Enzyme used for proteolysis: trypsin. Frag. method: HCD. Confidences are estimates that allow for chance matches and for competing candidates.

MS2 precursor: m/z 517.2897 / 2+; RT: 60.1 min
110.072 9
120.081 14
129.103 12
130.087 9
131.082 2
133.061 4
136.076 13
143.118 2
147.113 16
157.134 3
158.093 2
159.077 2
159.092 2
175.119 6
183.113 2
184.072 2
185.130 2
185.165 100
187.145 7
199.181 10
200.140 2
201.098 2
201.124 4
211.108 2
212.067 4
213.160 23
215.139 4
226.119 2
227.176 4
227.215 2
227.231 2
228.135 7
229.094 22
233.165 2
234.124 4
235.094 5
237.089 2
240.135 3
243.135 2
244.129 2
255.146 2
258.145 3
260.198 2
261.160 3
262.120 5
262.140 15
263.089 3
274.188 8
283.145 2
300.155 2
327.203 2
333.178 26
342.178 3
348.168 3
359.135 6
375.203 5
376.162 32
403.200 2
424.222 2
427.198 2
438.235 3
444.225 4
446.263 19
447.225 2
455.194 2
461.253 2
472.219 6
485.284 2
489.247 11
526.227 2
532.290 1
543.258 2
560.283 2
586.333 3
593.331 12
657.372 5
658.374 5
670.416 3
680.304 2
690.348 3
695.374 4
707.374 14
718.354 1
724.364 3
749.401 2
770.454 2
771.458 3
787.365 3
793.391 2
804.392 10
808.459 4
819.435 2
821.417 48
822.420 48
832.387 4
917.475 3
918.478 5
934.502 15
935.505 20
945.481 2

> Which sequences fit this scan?
VLNNFLADK, very high, 99%

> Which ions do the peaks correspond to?
Imm-F = 120.081, y1-H2O = 129.103, y1-NH3 = 130.087, y1 = 147.113, LA-CO internal = 157.134, LA internal = 185.130, a2 = 185.165, LN-CO internal = 200.140, NN-CO internal = 201.098, b2 = 213.160, LN internal = 228.135, NN internal = 229.094, FL-CO internal = 233.165, NF-CO internal = 234.124, y2-H2O = 244.129, FL internal = 261.160, NF internal = 262.120, y2 = 262.140, LAD internal = 300.155, b3 = 327.203, y3 = 333.178, LNN internal = 342.178, NFL internal = 375.203, NNF internal = 376.162, b4-NH3 = 424.222, y4 = 446.263, FLAD internal = 447.225, LNNF internal = 489.247, y5 = 593.331, y6-NH3 = 690.348, y6 = 707.374, y7-NH3 = 804.392, y7 = 821.417, y7 M+1 = 822.420, y8-NH3 = 917.475, y8 = 934.502

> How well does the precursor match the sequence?
theoretical_mz=517.2875; error=+4.3 ppm.

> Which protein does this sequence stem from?
Elongation factor 1-beta (eef1b2, Q7ZV16), residues 14 to 22.

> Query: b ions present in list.
b2 and b3.